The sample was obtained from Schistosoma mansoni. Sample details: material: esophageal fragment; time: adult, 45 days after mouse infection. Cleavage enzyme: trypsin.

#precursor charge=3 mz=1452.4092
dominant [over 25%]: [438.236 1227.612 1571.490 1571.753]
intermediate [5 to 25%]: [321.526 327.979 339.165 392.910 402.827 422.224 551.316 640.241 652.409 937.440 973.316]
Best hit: (-17.03)-QNIVILEVNNPSEQILNESQIIISNDNIPTTELTYTSSK
Probability: 60%
Measured neutral mass: 4354.206 Da
Annotated peaks: {"422.224": "y4+", "1227.612": "y11+", "339.165": "b3+", "438.236": "b4+", "551.316": "b5+"}